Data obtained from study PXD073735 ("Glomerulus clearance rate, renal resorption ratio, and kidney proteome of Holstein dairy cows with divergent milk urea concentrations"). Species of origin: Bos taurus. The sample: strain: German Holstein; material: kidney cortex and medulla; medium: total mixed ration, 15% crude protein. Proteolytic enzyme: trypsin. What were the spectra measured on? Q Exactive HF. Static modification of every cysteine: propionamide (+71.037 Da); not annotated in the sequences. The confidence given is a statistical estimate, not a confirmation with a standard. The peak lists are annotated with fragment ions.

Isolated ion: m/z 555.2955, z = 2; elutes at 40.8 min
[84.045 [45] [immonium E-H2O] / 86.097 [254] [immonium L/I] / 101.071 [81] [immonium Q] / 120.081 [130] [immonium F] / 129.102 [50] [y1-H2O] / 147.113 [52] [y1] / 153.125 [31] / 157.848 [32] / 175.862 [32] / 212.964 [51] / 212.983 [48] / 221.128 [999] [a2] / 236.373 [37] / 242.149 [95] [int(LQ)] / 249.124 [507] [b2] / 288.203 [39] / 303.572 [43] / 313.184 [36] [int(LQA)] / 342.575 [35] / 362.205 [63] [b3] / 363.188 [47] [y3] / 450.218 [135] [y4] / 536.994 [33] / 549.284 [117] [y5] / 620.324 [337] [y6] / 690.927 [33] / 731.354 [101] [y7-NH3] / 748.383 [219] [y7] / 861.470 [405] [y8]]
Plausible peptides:
  TFLQAVSSEK: 99%
Calculated monoisotopic mass: 1108.5764 Da
Precursor error: +0.0 ppm
Intensity explained: 90%
Bond coverage: 7 of 9
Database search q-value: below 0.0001